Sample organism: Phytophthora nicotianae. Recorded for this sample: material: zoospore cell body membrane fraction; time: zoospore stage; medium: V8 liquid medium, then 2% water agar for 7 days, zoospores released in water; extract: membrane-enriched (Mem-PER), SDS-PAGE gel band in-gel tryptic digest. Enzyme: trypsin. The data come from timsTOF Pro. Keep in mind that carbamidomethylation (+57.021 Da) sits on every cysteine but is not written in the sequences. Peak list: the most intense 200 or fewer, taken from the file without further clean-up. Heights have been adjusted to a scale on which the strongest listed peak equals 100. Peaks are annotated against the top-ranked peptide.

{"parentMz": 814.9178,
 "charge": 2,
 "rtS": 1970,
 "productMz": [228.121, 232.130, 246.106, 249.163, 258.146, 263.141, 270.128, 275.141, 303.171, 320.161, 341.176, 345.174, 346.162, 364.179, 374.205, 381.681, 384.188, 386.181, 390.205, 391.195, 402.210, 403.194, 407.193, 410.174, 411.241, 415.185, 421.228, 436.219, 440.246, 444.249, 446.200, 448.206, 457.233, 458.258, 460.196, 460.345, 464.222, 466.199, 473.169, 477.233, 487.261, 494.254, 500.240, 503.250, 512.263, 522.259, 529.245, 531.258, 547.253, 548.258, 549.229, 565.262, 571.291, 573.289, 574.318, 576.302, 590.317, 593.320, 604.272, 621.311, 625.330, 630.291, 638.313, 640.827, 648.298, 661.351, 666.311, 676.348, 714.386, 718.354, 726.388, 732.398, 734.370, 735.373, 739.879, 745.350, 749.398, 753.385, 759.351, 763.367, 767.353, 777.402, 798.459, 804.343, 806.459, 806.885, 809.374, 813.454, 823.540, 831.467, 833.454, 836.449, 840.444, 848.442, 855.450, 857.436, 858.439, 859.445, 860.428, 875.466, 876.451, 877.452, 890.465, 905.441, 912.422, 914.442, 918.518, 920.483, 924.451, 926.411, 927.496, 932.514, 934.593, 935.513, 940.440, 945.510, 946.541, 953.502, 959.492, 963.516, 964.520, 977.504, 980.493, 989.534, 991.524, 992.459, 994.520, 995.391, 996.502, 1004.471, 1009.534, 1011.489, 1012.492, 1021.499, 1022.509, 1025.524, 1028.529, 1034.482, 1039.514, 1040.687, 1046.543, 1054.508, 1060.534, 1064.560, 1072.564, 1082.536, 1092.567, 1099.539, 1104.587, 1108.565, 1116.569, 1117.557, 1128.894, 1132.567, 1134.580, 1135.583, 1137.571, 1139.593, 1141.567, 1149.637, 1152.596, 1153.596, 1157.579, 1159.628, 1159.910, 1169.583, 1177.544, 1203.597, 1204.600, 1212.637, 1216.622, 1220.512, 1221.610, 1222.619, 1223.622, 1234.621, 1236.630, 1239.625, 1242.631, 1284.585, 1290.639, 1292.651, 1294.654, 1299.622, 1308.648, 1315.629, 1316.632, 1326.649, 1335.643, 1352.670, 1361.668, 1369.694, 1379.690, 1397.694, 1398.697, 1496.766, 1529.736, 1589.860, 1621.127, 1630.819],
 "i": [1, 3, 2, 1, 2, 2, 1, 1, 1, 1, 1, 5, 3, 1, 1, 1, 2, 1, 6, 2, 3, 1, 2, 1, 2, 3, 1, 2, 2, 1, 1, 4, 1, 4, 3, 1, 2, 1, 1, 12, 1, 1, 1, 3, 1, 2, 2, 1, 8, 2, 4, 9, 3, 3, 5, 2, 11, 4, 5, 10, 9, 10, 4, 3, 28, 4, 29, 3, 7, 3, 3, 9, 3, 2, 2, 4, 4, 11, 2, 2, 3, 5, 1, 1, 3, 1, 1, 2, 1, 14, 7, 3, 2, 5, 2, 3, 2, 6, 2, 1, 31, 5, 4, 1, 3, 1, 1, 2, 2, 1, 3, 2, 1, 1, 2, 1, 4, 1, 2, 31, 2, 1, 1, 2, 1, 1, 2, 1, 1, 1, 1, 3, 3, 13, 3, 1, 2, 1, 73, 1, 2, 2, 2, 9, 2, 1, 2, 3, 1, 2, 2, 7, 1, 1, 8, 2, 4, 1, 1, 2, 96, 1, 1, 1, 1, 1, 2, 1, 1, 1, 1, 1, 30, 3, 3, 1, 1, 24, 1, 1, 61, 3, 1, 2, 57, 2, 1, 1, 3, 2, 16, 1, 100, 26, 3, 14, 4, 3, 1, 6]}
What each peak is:
  232.13 y2
  258.15 internal SAV
  263.14 b2
  303.17 y3
  320.16 b3
  390.21 y4
  407.19 b4
  436.22 a5
  446.20 b5-H2O
  464.22 b5
  477.23 y5
  547.25 b6-H2O
  548.26 b6-H2O isotope
  565.26 b6
  573.29 y6-NH3
  590.32 y6
  638.31 a7
  648.30 b7-H2O
  666.31 b7
  735.37 a8
  745.35 b8-H2O
  753.39 y7
  763.37 b8
  848.44 y8-H2O
  876.45 b9
  877.45 b9 isotope
  945.51 y9-H2O
  963.52 y9
  964.52 y9 isotope
  1021.50 b10-H2O
  1022.51 b10-H2O isotope
  1039.51 b10
  1046.54 y10-H2O
  1064.56 y10
  1134.58 b11-H2O
  1135.58 b11-H2O isotope
  1152.60 b11
  1153.60 b11 isotope
  1221.61 b12-H2O
  1222.62 b12-H2O isotope
  1223.62 b12-H2O 2nd isotope
  1239.63 b12
  1292.65 y13-NH3
  1308.65 b13-H2O
  1326.65 b13
  1379.69 b14-H2O
  1397.69 b14
  1398.70 b14 isotope
  1496.77 b15
  1529.74 y15
Peptide: VYGSGTTPLYLSSAVN
Assignment confidence: 0.99
Alternative assignments: none
Modified residues: none
Chemical formula: C73H113N17O25
Calculated mass: 1627.8094 Da
Precursor mass error: +7.2 ppm
Share of listed intensity explained: 62%
Cleavages seen: 15 of 15
From protein: Uncharacterized protein (AM587_10004340, A0A0W8CW84)
Neutral mass: 1627.821 Da
Cleavage: one end was not made by the enzyme